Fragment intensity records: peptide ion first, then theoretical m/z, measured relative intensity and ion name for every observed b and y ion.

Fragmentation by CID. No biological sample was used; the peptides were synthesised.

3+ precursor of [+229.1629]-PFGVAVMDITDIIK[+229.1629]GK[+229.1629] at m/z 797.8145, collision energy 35
376.276, int 26 <y1>;
395.781, int 17 <y3++>;
433.297, int 26 <y2>;
452.323, int 13 <y4++>;
474.291, int 9 <b2>;
508.865, int 100 <y5++>;
531.313, int 17 <b3>;
566.379, int 17 <y6++>;
616.903, int 17 <y7++>;
630.381, int 30 <b4>;
673.445, int 83 <y8++>;
701.418, int 43 <b5>;
730.958, int 17 <y9++>;
790.555, int 26 <y3>;
800.487, int 9 <b6>;
846.013, int 17 <y11++>;
881.531, int 22 <y12++>;
903.639, int 30 <y4>;
931.065, int 4 <y13++>;
931.527, int 26 <b7>;
959.576, int 17 <y14++>;
980.073, int 48 <b14++>;
1008.584, int 9 <b15++>;
1016.723, int 9 <y5>;
1033.110, int 13 <y15++>;
1046.554, int 57 <b8>;
1131.750, int 9 <y6>;
1159.638, int 9 <b9>;
1232.798, int 13 <y7>;
1375.713, int 30 <b11>;
1488.797, int 4 <b12>

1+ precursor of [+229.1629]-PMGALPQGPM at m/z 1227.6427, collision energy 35
458.263, int 9 <b2>;
515.285, int 20 <b3>;
529.244, int 5 <y5>;
586.322, int 51 <b4>;
642.328, int 4 <y6>;
699.406, int 100 <b5>;
796.459, int 2 <b6>;
924.517, int 21 <b7>;
981.539, int 25 <b8>;
1078.592, int 2 <b9>

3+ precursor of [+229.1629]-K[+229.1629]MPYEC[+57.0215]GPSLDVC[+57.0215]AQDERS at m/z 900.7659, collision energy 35
262.151, int 2 <y2>;
294.218, int 2 <b1++>;
359.738, int 6 <b2++>;
391.194, int 28 <y3>;
408.264, int 2 <b3++>;
489.796, int 8 <b4++>;
506.221, int 4 <y4>;
540.225, int 9 <y9++>;
554.317, int 29 <b5++>;
587.428, int 15 <b1>;
634.279, int 27 <y5>;
640.283, int 2 <y11++>;
662.843, int 33 <b7++>;
688.809, int 4 <y12++>;
705.316, int 10 <y6>;
711.370, int 8 <b8++>;
717.320, int 5 <y13++>;
718.469, int 17 <b2>;
754.886, int 19 <b9++>;
797.335, int 12 <y14++>;
811.428, int 13 <b10++>;
815.521, int 4 <b3>;
861.857, int 4 <y15++>;
865.347, int 44 <y7>;
868.941, int 100 <b11++>;
918.475, int 18 <b12++>;
943.388, int 2 <y16++>;
964.415, int 46 <y8>;
978.585, int 15 <b4>;
991.915, int 3 <y17++>;
998.491, int 13 <b13++>;
1034.009, int 9 <b14++>;
1057.435, int 3 <y18++>;
1079.442, int 38 <y9>;
1098.039, int 13 <b15++>;
1107.627, int 17 <b5>;
1155.552, int 63 <b16++>;
1192.526, int 12 <y10>;
1220.073, int 10 <b17++>;
1267.658, int 6 <b6>;
1279.558, int 6 <y11>;
1324.679, int 11 <b7>;
1376.611, int 11 <y12>;
1433.633, int 9 <y13>;
1508.764, int 1 <b9>;
1593.663, int 7 <y14>;
1722.706, int 2 <y15>;
1736.875, int 1 <b11>;
1835.944, int 1 <b12>;
1982.822, int 3 <y17>

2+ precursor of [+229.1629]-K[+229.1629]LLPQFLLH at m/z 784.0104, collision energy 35
269.161, int 4 <y2>;
329.190, int 3 <y5++>;
377.716, int 6 <y6++>;
490.800, int 1 <y8++>;
519.857, int 9 <b5++>;
529.313, int 2 <y4>;
587.428, int 6 <b1>;
593.392, int 35 <b6++>;
649.934, int 85 <b7++>;
700.512, int 9 <b2>;
706.476, int 100 <b8++>;
754.425, int 24 <y6>;
813.596, int 21 <b3>;
867.509, int 2 <y7>;
980.593, int 1 <y8>;
1038.708, int 6 <b5>;
1185.776, int 4 <b6>;
1298.860, int 11 <b7>;
1411.944, int 24 <b8>

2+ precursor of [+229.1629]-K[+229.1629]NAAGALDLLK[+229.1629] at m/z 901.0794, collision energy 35
376.276, int 45 <y1>;
451.300, int 2 <y6++>;
486.306, int 2 <b6++>;
489.360, int 14 <y2>;
542.848, int 3 <b7++>;
587.428, int 17 <b1>;
600.361, int 36 <b8++>;
602.444, int 84 <y3>;
656.903, int 15 <b9++>;
701.471, int 16 <b2>;
713.445, int 6 <b10++>;
717.471, int 13 <y4>;
772.508, int 17 <b3>;
830.555, int 9 <y5>;
843.545, int 22 <b4>;
958.613, int 19 <y7>;
971.604, int 12 <b6>;
1029.651, int 14 <y8>;
1084.688, int 12 <b7>;
1100.688, int 10 <y9>;
1199.715, int 100 <b8>;
1214.731, int 20 <y10>;
1312.799, int 14 <b9>;
1425.883, int 21 <b10>

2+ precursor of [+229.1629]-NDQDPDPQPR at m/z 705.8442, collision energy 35
272.172, int 2 <y2>;
344.213, int 2 <b1>;
459.240, int 14 <b2>;
497.283, int 100 <y4>;
587.299, int 4 <b3>;
914.405, int 71 <b6>;
952.448, int 3 <y8>

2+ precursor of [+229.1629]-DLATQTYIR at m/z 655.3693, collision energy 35
288.203, int 5 <y2>;
345.197, int 87 <b1>;
451.266, int 10 <y3>;
458.281, int 41 <b2>;
529.318, int 57 <b3>;
552.314, int 13 <y4>;
630.366, int 27 <b4>;
680.373, int 13 <y5>;
758.425, int 43 <b5>;
781.420, int 44 <y6>;
852.457, int 67 <y7>;
859.472, int 61 <b6>;
965.541, int 100 <y8>;
1022.536, int 53 <b7>;
1135.620, int 35 <b8>

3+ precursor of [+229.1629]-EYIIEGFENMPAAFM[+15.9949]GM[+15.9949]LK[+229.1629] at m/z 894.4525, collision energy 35
359.213, int 6 <b1>;
376.276, int 42 <y1>;
420.730, int 4 <y5++>;
489.360, int 23 <y2>;
494.264, int 9 <y6++>;
522.276, int 4 <b2>;
529.782, int 9 <y7++>;
565.301, int 2 <y8++>;
613.827, int 100 <y9++>;
635.360, int 15 <b3>;
636.395, int 36 <y3>;
679.348, int 21 <y10++>;
693.417, int 38 <y4>;
736.369, int 11 <y11++>;
748.444, int 40 <b4>;
800.890, int 13 <y12++>;
840.452, int 32 <y5>;
874.425, int 72 <y13++>;
877.487, int 51 <b5>;
902.935, int 2 <y14++>;
934.508, int 21 <b6>;
967.457, int 9 <y15++>;
987.521, int 34 <y6>;
1023.999, int 40 <y16++>;
1058.558, int 13 <y7>;
1080.541, int 4 <y17++>;
1081.577, int 15 <b7>;
1129.595, int 6 <y8>;
1210.619, int 11 <b8>;
1226.647, int 89 <y9>;
1324.662, int 13 <b9>;
1357.688, int 2 <y10>;
1455.703, int 49 <b10>;
1623.793, int 6 <b12>;
1694.830, int 4 <b13>;
1841.898, int 2 <b14>

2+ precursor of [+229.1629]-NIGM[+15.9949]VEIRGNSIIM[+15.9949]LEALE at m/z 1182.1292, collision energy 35
889.465, int 15 <b6>;
895.479, int 15 <b14++>;
952.021, int 23 <b15++>;
1002.549, int 8 <b7>;
1016.542, int 54 <b16++>;
1052.061, int 46 <b17++>;
1108.603, int 100 <b18++>;
1148.587, int 8 <y10>;
1158.650, int 8 <b8>;
1361.709, int 8 <y12>;
1474.793, int 23 <y13>;
1529.831, int 8 <b12>;
1642.915, int 15 <b13>

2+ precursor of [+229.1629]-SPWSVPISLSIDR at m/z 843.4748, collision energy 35
317.202, int 30 <b1>;
490.262, int 4 <y4>;
600.334, int 8 <b3>;
603.346, int 3 <y5>;
685.377, int 4 <y12++>;
687.366, int 31 <b4>;
690.378, int 9 <y6>;
786.435, int 51 <b5>;
803.462, int 3 <y7>;
883.488, int 7 <b6>;
900.515, int 100 <y8>;
996.572, int 11 <b7>;
999.583, int 12 <y9>;
1083.604, int 4 <b8>;
1086.615, int 21 <y10>;
1196.688, int 7 <b9>;
1272.695, int 4 <y11>;
1283.720, int 2 <b10>;
1369.747, int 71 <y12>;
1396.804, int 1 <b11>;
1511.831, int 28 <b12>

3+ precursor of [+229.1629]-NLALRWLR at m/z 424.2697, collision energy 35
175.119, int 44 <y1>;
288.203, int 16 <y2>;
315.695, int 11 <y4++>;
344.213, int 32 <b1>;
372.237, int 9 <y5++>;
399.263, int 94 <b5++>;
407.756, int 9 <y6++>;
457.297, int 99 <b2>;
464.298, int 16 <y7++>;
474.282, int 69 <y3>;
492.303, int 48 <b6++>;
528.334, int 95 <b3>;
548.845, int 100 <b7++>;
641.418, int 21 <b4>;
797.519, int 5 <b5>;
983.599, int 3 <b6>

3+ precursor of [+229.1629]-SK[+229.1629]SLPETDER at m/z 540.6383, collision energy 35
175.119, int 5 <y1>;
304.162, int 41 <y2>;
337.734, int 1 <b2++>;
381.250, int 5 <b3++>;
437.792, int 14 <b4++>;
486.318, int 1 <b5++>;
520.236, int 5 <y4>;
550.839, int 6 <b6++>;
601.363, int 3 <b7++>;
649.279, int 3 <y5>;
658.877, int 100 <b8++>;
723.398, int 9 <b9++>;
746.332, int 4 <y6>;
874.576, int 3 <b4>

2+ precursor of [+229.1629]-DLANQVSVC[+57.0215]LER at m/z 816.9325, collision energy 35
304.162, int 2 <y2>;
345.197, int 64 <b1>;
382.192, int 2 <y6++>;
417.246, int 5 <y3>;
458.281, int 37 <b2>;
529.318, int 37 <b3>;
577.276, int 18 <y4>;
588.296, int 2 <y10++>;
643.361, int 27 <b4>;
644.838, int 11 <y11++>;
676.345, int 10 <y5>;
763.377, int 51 <y6>;
771.420, int 100 <b5>;
862.445, int 28 <y7>;
870.488, int 50 <b6>;
957.520, int 23 <b7>;
990.504, int 20 <y8>;
1056.589, int 19 <b8>;
1104.547, int 43 <y9>;
1175.584, int 41 <y10>;
1216.619, int 11 <b9>;
1288.668, int 38 <y11>;
1329.703, int 6 <b10>;
1458.746, int 24 <b11>

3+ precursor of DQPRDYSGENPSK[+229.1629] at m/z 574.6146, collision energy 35
232.158, int 1 <y2++>;
244.093, int 16 <b2>;
280.684, int 91 <y3++>;
306.640, int 2 <b5++>;
337.705, int 23 <y4++>;
376.276, int 26 <y1>;
388.172, int 4 <b6++>;
402.227, int 4 <y5++>;
430.737, int 1 <y6++>;
431.688, int 1 <b7++>;
460.199, int 5 <b8++>;
463.308, int 25 <y2>;
474.253, int 16 <y7++>;
497.247, int 23 <b4>;
524.720, int 19 <b9++>;
555.785, int 6 <y8++>;
560.361, int 100 <y3>;
581.742, int 4 <b10++>;
612.274, int 3 <b5>;
613.299, int 3 <y9++>;
630.268, int 13 <b11++>;
673.784, int 8 <b12++>;
674.403, int 12 <y4>;
739.875, int 31 <y11++>;
775.337, int 4 <b6>;
862.369, int 7 <b7>;
919.390, int 9 <b8>;
947.500, int 1 <y7>;
1048.433, int 11 <b9>;
1162.476, int 20 <b10>